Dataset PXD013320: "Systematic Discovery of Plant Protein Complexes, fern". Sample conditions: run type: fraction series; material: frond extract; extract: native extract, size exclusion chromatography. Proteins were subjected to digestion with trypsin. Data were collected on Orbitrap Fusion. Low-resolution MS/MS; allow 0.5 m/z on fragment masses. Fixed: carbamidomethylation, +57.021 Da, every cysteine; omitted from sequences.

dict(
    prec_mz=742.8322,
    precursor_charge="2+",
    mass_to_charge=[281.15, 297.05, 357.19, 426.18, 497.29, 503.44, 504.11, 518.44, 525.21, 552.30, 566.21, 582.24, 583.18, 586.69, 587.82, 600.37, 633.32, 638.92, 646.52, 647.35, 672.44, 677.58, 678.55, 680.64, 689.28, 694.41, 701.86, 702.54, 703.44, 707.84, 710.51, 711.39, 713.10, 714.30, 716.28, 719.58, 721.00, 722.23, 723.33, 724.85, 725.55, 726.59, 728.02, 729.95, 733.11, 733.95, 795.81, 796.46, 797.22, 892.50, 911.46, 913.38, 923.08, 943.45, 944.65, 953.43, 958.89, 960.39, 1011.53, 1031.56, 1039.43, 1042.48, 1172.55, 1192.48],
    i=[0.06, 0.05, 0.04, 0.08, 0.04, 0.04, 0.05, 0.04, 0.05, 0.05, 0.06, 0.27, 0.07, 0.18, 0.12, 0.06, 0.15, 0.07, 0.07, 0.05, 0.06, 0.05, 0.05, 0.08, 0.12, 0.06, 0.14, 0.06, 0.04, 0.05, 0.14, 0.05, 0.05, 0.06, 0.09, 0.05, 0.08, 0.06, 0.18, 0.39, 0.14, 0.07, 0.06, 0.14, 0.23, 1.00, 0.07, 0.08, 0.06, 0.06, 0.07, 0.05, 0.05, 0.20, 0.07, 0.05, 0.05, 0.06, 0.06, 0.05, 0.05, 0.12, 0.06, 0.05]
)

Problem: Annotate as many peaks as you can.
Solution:
b3-NH3 297.05
b4-NH3 426.18
b5-NH3 525.21
y9^2 586.69
y5 633.32
b6 689.28
parent-H2O^2 733.95
y6 796.46
y7 943.45
y8 1042.48
b10-NH3 1192.48

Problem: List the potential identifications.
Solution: QGQEVM[+15.9949]YDLEEK - 99%

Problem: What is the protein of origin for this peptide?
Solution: glycine hydroxymethyltransferase (KP509_37G043000, A0A8T2Q8D5), residues 316 to 327; number of other genes with the same peptide: 1.

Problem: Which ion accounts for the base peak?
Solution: m/z 733.95 is parent-H2O^2: the whole peptide after loss of water.